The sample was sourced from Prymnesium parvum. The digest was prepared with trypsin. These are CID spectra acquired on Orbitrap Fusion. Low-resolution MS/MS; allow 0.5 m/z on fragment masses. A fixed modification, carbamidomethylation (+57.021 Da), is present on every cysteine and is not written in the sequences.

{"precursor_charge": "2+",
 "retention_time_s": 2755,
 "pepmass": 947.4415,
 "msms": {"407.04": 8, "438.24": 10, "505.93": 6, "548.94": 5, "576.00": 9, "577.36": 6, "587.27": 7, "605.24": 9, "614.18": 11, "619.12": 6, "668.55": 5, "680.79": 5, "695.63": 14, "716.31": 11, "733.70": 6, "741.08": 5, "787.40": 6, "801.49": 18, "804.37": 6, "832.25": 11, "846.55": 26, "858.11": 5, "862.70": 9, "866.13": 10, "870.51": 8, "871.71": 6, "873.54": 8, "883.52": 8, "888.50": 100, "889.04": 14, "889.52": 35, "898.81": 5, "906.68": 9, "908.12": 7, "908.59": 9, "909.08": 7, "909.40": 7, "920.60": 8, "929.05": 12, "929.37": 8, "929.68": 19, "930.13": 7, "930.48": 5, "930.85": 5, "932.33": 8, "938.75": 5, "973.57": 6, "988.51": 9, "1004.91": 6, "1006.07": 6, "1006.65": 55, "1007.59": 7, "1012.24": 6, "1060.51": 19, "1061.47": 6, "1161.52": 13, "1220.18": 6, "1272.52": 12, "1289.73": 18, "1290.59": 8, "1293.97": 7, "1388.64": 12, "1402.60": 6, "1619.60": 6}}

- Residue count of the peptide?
  Length: 18 residues.

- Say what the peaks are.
  576.00 y5+; 888.50 y8+; 1060.51 y10+; 1161.52 y11+; 1289.73 y12+; 1388.64 y13+; 846.55 y16++; 407.04 b4+; 605.24 b6+; 1006.65 b10+; 1619.60 b16+; 870.51 y8-H2O+; 1272.52 y12-NH3+; 587.27 b6-H2O+; 716.31 b7-NH3+; 873.54 b9-H2O+; 988.51 b10-H2O+; 577.36 a6+; 1007.59 b10+ isotope; 1061.47 y10+ isotope; 1290.59 y12+ isotope

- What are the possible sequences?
  SDGFVVQTGDPSQEGDKK
Estimated confidence: firm
Not ruled out: nothing close

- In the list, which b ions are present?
  b4, b6, b10 and b16.